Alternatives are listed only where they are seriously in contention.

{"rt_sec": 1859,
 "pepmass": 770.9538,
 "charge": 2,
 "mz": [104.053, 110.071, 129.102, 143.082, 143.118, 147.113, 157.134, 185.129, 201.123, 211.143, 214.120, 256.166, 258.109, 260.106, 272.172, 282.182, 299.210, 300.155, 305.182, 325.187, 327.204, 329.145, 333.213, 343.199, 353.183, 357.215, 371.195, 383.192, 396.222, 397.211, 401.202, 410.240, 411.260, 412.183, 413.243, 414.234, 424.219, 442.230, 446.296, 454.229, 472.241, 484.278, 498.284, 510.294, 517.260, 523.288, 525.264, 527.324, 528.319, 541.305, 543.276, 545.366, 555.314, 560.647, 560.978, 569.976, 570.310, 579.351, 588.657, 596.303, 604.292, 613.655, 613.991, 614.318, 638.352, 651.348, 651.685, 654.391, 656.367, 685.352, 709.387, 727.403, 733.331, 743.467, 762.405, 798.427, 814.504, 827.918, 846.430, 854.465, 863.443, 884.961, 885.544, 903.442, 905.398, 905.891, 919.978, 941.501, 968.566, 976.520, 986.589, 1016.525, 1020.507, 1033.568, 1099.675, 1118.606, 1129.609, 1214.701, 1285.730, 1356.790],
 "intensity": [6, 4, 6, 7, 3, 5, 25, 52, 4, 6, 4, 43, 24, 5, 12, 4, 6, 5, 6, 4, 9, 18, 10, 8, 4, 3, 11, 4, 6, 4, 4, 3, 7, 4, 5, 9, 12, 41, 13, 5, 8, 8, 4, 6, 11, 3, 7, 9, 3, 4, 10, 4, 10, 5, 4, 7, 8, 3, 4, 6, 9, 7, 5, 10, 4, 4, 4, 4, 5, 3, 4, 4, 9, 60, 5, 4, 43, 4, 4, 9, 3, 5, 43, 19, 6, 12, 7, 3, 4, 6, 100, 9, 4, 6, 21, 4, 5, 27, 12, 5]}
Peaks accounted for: y10 986.589 | y7 743.467 | b2 185.129 | y9 885.544 | y8 814.504 | b3 256.166 | b5 442.230 | y12 1214.701 | a2 157.134 | int(AAD) 258.109 | y11 1099.675 | int(AAAD) 329.145 | y4 446.296 | b5-H2O 424.219 | y13 1285.730 | int(AADI) 371.195 | y3 333.213 | b6 555.314 | a5 414.234 | b4 327.204 | int(PTVL) 411.260 | int(AA) 143.082 | y1-H2O 129.102 | a4 299.210 | y1 147.113 | b7 656.367 | int(ADI) 300.155 | int(TV) 201.123 | b7-H2O 638.352 | y5 545.366 | b8 727.403 | int(ADIT) 401.202 | b8-H2O 709.387 | int(AAA) 214.120 | int(ITAA) 357.215
Top hit: LAAADITAAPTVLSVK
Confidence: very high, 99%
Alternatives: none
PTMs: none; Theoretical neutral mass: 1539.8872 Da; Mass error: +3.8 ppm; Matched intensity: 63%; Bond coverage: 12 of 15; Protein: Glycoside hydrolase family 31 (Amuc_1008, B2UQU9); Position in protein: 828-843; Observed mass: 1539.893 Da; Order taken from the database: L1-A2, P10-T11, S14-V15
Probable second peptide in the scan: IASAIARKNKWMAEHMLLLGIESPDGTK (4+, m/z 770.92): y3 305.182 | b4 343.199 | y5 517.260 | y6 604.292 | y9 903.442 | y10 1016.525 | y11 1129.609

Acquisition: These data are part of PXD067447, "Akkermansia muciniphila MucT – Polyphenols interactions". The sample is from Akkermansia muciniphila ATCC BAA-835. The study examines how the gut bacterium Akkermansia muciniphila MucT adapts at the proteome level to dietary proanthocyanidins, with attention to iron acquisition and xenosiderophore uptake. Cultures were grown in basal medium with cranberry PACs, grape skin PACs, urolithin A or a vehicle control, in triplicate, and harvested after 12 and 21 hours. Recorded for this sample: strain: MucT (ATCC BAA-835); material: cells; medium: basal medium; treatment: vehicle control; time: 21 h. Digestion protease: trypsin. Instrument = Orbitrap Exploris 480; fragmentation = HCD.